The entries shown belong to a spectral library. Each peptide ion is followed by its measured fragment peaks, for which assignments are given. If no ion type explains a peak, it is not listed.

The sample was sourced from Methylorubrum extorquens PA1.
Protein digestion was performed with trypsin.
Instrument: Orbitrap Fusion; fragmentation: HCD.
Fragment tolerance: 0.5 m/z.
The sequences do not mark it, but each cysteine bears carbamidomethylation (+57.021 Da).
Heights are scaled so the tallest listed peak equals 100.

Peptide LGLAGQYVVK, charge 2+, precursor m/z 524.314
* 130.18   18 [y1-17]
* 143.24   32 [a2]
* 147.09   24 [y1]
* 171.04   28 [b2]
* 284.11   49 [b3]
* 327.21   31 [y3-18 or a4]
* 508.33   14 [y4]
* 636.37   13 [y5]
* 693.57   100 [y6]
* 694.64   18 [y6 M+1]
* 764.45   90 [y7]
* 765.50   18 [y7 M+1]
* 877.63   29 [y8]
* 934.64   38 [y9]
* 935.55   13 [y9 M+1]
ID confidence: near certain, 99%

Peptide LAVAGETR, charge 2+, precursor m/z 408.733
* 157.09   72 [a2]
* 175.11   24 [y1]
* 185.17   83 [b2]
* 259.12   7 [y2-17]
* 276.16   47 [y2]
* 284.17   14 [b3]
* 462.23   62 [y4]
* 463.20   11 [y4 M+1]
* 515.35   12 [y5-18]
* 533.28   100 [y5]
* 534.30   21 [y5 M+1]
* 632.40   76 [y6]
* 633.50   16 [y6 M+1]
* 703.42   25 [y7]
* 704.43   8 [y7 M+1]
ID confidence: near certain, 99%

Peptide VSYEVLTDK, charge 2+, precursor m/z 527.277
* 129.11   42 [y1-18]
* 136.11   70 [immonium Y]
* 159.15   100 [a2]
* 187.01   66 [b2]
* 262.18   13 [y2]
* 332.23   16 [b3-18]
* 363.15   29 [y3]
* 425.41   29 [y7-18^2]
* 476.28   50 [y4]
* 479.17   15 [b4]
* 575.43   63 [y5]
* 576.38   13 [y5 M+1]
* 704.39   69 [y6]
* 867.48   89 [y7]
* 868.44   33 [y7 M+1]
* 936.52   12 [y8-18]
* 954.53   91 [y8]
ID confidence: near certain, 99%

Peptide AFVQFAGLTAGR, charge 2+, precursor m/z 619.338
* 120.20   25 [immonium F]
* 191.08   61 [a2]
* 215.14   9 [y2-17]
* 219.09   83 [b2]
* 303.21   9 [y3]
* 318.08   24 [b3]
* 404.28   30 [y4]
* 418.31   7 [a4]
* 446.08   7 [b4]
* 451.93   26 [y9-18^2]
* 460.64   10 [y9^2]
* 517.42   15 [y5]
* 574.36   85 [y6]
* 575.45   13 [y6 M+1]
* 645.42   100 [y7]
* 792.46   81 [y8]
* 793.54   31 [y8 M+1]
* 903.44   14 [y9-17]
* 904.48   9 [y9-17 M+1]
* 920.54   73 [y9]
* 921.67   20 [y9 M+1]
* 1019.61   17 [y10]
ID confidence: near certain, 98%